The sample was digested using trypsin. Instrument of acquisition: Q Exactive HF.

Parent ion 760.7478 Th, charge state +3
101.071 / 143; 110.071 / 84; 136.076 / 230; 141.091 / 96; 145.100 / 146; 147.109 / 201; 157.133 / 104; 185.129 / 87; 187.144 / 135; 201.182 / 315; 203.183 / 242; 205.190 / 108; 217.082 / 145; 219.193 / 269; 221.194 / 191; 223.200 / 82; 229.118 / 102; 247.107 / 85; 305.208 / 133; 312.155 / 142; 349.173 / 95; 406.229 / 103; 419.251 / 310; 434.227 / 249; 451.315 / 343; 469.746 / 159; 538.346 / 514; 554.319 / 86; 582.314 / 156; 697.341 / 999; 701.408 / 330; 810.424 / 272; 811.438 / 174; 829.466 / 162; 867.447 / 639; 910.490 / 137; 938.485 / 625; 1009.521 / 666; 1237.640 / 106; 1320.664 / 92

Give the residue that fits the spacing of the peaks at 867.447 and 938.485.
gap=71.038; residue=alanine (A); residue mass=71.037

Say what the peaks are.
451.32 y1 +K[iTRAQ8plex], 538.35 y2 +S, 701.41 y3 +Y, 829.47 y4 +Q, 419.25 b1 +[iTRAQ8plex]-N, 582.31 b2 +Y, 697.34 b3 +D, 810.42 b4 +I, 867.45 b5 +G, 938.49 b6 +A, 1009.52 b7 +A, 406.23 y4-H2O^2, 1320.66 b10-H2O, 554.32 a2, 910.49 a6, 157.13 internal-AL-CO, 185.13 internal-AL, 217.08 internal-DT, 229.12 internal-DI, 101.07 imm(Q), 136.08 imm(Y), 305.21 whole tag

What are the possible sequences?
[iTRAQ8plex]-NYDIGAALDTIQYSK[iTRAQ8plex] - 99%